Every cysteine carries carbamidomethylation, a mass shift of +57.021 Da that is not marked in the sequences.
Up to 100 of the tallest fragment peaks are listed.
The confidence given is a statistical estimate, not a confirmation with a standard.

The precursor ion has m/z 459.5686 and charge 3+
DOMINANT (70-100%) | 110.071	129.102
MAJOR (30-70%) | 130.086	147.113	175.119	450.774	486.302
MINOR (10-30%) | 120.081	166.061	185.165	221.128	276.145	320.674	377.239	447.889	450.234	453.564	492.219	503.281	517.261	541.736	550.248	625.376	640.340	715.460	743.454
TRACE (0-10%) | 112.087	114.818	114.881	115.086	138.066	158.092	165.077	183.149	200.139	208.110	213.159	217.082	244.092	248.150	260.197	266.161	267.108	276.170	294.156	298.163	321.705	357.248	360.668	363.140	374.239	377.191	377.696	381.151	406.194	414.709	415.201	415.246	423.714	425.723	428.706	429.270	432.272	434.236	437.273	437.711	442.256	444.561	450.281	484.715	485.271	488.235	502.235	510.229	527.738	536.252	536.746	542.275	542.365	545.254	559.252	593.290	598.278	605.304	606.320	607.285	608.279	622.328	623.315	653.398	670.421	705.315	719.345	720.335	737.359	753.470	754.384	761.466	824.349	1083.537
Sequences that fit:
* (fo)-HKTDLNHENLK, 0.85
Mods: formylation on the N-terminus | Monoisotopic mass: 1375.6844 Da | Error: -0.3 ppm | Intensity explained: 58% | Cleavages seen: 9 of 10 | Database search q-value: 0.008 | Source protein: Creatine kinase M-type (CKM, P06732) | Location: 106-116 | Residues whose order the peaks leave open: T3-D4
Annotated peaks: 110.071 [H immonium] | 129.102 [y1-18] | 130.086 [y1-17] | 138.066 [a1] | 147.113 [y1] | 166.061 [b1] | 217.082 [TD internal] | 244.092 [EN internal] | 260.197 [y2] | 266.161 [a2] | 267.108 [HE internal] | 276.145 [b2-18] | 294.156 [b2] | 320.674 [y5^2] | 360.668 [b6-17^2] | 363.140 [NHE-18 internal] | 374.239 [y3] | 377.191 [b3-18] | 377.696 [y6^2] | 381.151 [NHE internal] | 425.723 [y7-17^2] | 428.706 [b7-18^2] | 434.236 [y7^2] | 437.711 [b7^2] | 453.564 [precursor-18^3] | 485.271 [y4-18] | 492.219 [b4-18] | 502.235 [b8^2] | 503.281 [y4] | 510.229 [b4] | 542.275 [y9^2] | 550.248 [b9-18^2] | 559.252 [b9^2] | 605.304 [b5-18] | 606.320 [y10^2] | 607.285 [b10-17^2] | 622.328 [y5-18] | 623.315 [b5] | 640.340 [y5] | 719.345 [b6-18] | 720.335 [b6-17] | 737.359 [b6] | 754.384 [y6] | 1083.537 [y9]

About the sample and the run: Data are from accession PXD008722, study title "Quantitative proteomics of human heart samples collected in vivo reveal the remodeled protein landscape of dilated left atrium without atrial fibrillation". The sample was taken from Homo sapiens. Experimental condition: material: right atrium biopsy; clinical group: mitral valve regurgitation; fraction: 4. Proteins were digested with trypsin. Fragmentation was carried out by HCD, with Q Exactive as the instrument.